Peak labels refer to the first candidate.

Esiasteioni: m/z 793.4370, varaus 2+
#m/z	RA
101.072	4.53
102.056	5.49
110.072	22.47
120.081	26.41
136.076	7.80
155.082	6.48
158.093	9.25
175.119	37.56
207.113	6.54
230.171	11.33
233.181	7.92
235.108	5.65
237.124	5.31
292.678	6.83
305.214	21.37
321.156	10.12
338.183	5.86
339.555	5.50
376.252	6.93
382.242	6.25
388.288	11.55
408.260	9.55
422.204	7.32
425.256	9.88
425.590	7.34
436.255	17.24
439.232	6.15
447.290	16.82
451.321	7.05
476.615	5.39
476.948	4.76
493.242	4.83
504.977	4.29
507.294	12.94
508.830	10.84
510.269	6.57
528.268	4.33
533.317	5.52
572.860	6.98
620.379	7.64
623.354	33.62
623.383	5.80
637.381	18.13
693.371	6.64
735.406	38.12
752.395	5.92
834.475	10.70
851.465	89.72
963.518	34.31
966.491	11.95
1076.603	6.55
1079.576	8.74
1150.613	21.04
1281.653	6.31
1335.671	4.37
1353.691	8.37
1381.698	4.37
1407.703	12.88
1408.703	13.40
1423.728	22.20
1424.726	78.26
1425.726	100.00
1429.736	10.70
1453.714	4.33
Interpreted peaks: 175.119 = y1 | 338.183 = y2 | 439.232 = y3 | 510.269 = y4 | 623.354 = y5 | 752.395 = y6 | 851.465 = y7 | 966.491 = y8 | 1079.576 = y9 | 1150.613 = y10 | 436.255 = b1 | 507.294 = b2 | 620.379 = b3 | 735.406 = b4 | 834.475 = b5 | 963.518 = b6 | 1076.603 = b7 | 158.093 = y1-NH3 | 321.156 = y2-NH3 | 422.204 = y3-NH3 | 493.242 = y4-NH3 | 408.260 = a1 | 102.056 = immonium E | 136.076 = immonium Y | 305.214 = tag ion
Proposed peptides:
1. (+304.21)-MALDVEIATYR (0.99)
Modified residues: a TMTpro tag on the N-terminus | Formula: C64[13C]7H117N15[15N]2O21S | Monoisotopic mass: 1584.8506 Da | Intensity explained: 46% | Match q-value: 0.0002 | Protein match: Desmin (Des, P31001) | Position in protein: 395-405

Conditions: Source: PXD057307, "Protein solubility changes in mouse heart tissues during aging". The sample analysed here came from Mus musculus. Tissue fractions run on short SDS gels, in-gel trypsin digestion, 18-plex TMT labeling, pooled, basic pH reverse phase fractionation, nano C18 90 min gradient, Q Exactive HF data-dependent acquisition with HCD. Recorded for this sample: material: heart tissue; fraction: 40. The proteins underwent trypsin digestion. MS instrument: Q Exactive HF | fragmentation: HCD.